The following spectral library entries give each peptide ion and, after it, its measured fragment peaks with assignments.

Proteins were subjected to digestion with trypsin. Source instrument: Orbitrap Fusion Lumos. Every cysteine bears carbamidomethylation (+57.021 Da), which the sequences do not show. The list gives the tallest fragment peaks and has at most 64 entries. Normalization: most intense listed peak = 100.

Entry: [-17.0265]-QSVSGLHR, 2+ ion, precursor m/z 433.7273
569.31 → 100 y(5)
482.28 → 41 y(4)
175.12 → 23 y(1)
312.18 → 21 y(2)
110.07 → 13 imm. H
425.26 → 10 y(3)
136.08 → 8
552.29 → 7 y(5)-NH3
241.64 → 7 y(4)++
129.10 → 6
243.13 → 6
280.13 → 6 b(3)-H2O
159.11 → 6 internal SV-CO
252.13 → 6
270.14 → 6 a(3)
424.18 → 5 b(5)-H2O
187.11 → 5 internal SV
147.11 → 5
551.30 → 4 y(5)-H2O
385.17 → 4 b(4)
295.15 → 4 y(2)-NH3
199.07 → 4 b(2)
367.16 → 4 b(4)-H2O
668.38 → 4 y(6)
276.15 → 4 y(5)-H2O++
249.16 → 3
171.08 → 3 a(2)
298.14 → 3 b(3)
182.09 → 3
367.21 → 3
143.12 → 3
625.32 → 3
321.15 → 2
215.14 → 2
334.69 → 2 y(6)++
650.37 → 2 y(6)-H2O
120.08 → 2
112.09 → 2 imm. R-NH3
155.09 → 2
274.14 → 2 internal SVS
223.15 → 2
447.24 → 2
130.09 → 2
317.18 → 2
209.09 → 2
515.14 → 2
160.76 → 2
249.48 → 2
126.05 → 2
169.10 → 1 internal SV-H2O
Confidence: 99%

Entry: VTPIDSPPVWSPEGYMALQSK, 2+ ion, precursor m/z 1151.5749
1689.83 → 100 y(15)
1123.55 → 74 y(10)
1210.57 → 48 y(11)
326.17 → 46 internal PID
183.15 → 36 internal PI-CO
413.20 → 26 internal PIDS
1396.65 → 23 y(12)
1592.77 → 23 y(14)
897.45 → 21 y(8)
475.28 → 19 y(4)
294.18 → 19 internal PPV
480.26 → 18 internal PPVW
234.14 → 17 y(2)
677.37 → 17
211.14 → 15 internal PI
546.32 → 14 y(5)
567.29 → 11 internal PPVWS
280.17 → 11 b(3)-H2O
1215.55 → 10
345.18 → 10 y(3)-NH3
1689.80 → 10
1013.47 → 10
362.20 → 10 y(3)
395.19 → 9
452.27 → 9
649.26 → 8 internal PEGYMA
836.91 → 7 y(15)-NH3++
344.19 → 7 y(3)-H2O
510.26 → 7 internal PIDSP
595.31 → 6 b(6)-H2O
736.29 → 6
266.19 → 6
762.35 → 5
185.09 → 5 internal SP
1328.62 → 5
312.19 → 5
147.11 → 5 y(1)
201.12 → 5 b(2)
381.21 → 5 internal SPPV
1105.53 → 5 y(10)-H2O
427.22 → 5 internal TPID
129.10 → 5 y(1)-H2O
197.13 → 4 internal PV
1777.84 → 4
298.18 → 4 b(3)
977.43 → 4
496.24 → 4
734.36 → 4
216.13 → 4 y(2)-H2O
890.39 → 4
849.37 → 4
169.13 → 4 internal PV-CO
282.11 → 4
578.23 → 4
978.46 → 4
840.43 → 4 y(7)
508.27 → 4 b(5)-H2O
173.13 → 4 a(2)
874.45 → 4
227.10 → 3 internal PE
1145.52 → 3
447.19 → 3 internal PEGY
534.21 → 3
492.25 → 3
Confidence: 98%

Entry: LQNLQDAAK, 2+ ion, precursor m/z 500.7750
759.40 → 100 y(7)
131.12 → 41
242.15 → 33 b(2)
870.43 → 31 y(8)-NH3
645.35 → 24 y(6)
404.21 → 23 y(4)
869.44 → 22 y(8)-H2O
225.12 → 19 b(2)-NH3
532.27 → 15 y(5)
289.19 → 14 y(3)
742.37 → 14 y(7)-NH3
147.11 → 11 y(1)
129.10 → 10 y(1)-H2O
515.25 → 9 y(5)-NH3
356.19 → 9 b(3)
887.45 → 8 y(8)
218.15 → 8 y(2)
339.16 → 7 b(3)-NH3
208.10 → 7
235.12 → 7
200.14 → 6 y(2)-H2O
130.09 → 6 y(1)-NH3
542.26 → 6
514.26 → 6 y(5)-H2O
228.13 → 5 internal NL
175.12 → 4
582.25 → 4
759.55 → 4
483.26 → 4
243.11 → 4 internal QN
225.10 → 4
525.24 → 4
898.43 → 4
315.13 → 4 internal QDA
101.07 → 4 imm. Q
471.22 → 4 internal NLQD
294.14 → 4
214.16 → 4 a(2)
110.07 → 3
426.72 → 3
131.11 → 3
357.18 → 3
497.24 → 3
454.19 → 3
428.21 → 3 internal LQDA
596.27 → 3
120.08 → 2
725.33 → 2
492.24 → 2
750.69 → 2
226.08 → 2
241.04 → 2
270.11 → 2
Confidence: 99%

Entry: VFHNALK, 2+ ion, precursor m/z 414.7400
582.33 → 100 y(5)
120.08 → 81 imm. F
729.40 → 51 y(6)
147.11 → 47 y(1)
219.15 → 46 a(2)
110.07 → 45 imm. H
129.10 → 45 y(1)-H2O
130.09 → 41 y(1)-NH3
445.28 → 41 y(4)
252.11 → 40 internal HN
323.15 → 35 internal HNA
436.23 → 29 internal HNAL
285.13 → 29 internal FH
470.21 → 26 internal FHNA
618.32 → 26
569.28 → 20 b(5)
305.14 → 19
583.30 → 19
399.18 → 14 internal FHN
260.20 → 13 y(2)
384.20 → 12 b(3)
127.09 → 12
104.05 → 12
186.09 → 11 internal NA
299.17 → 10 internal NAL
351.14 → 10
175.12 → 9
331.23 → 9 y(3)
408.24 → 8
244.16 → 8
155.08 → 8
498.24 → 8 b(4)
268.11 → 8
406.22 → 8
271.15 → 7
472.29 → 7
600.31 → 6
561.30 → 6
454.24 → 6
555.30 → 6
428.25 → 6 y(4)-NH3
455.19 → 6
541.29 → 6 a(5)
630.34 → 5
347.69 → 5
391.21 → 5
158.09 → 5 internal NA-CO
247.14 → 5 b(2)
136.08 → 5
257.14 → 5 internal FH-CO
207.09 → 4
485.24 → 4
235.08 → 4
665.33 → 4 b(6)-NH3
132.08 → 4
564.32 → 4
552.26 → 4 b(5)-NH3
565.31 → 3 y(5)-NH3
102.05 → 3
397.22 → 3
182.09 → 3
166.06 → 3
398.17 → 3
712.38 → 3
Confidence: 99%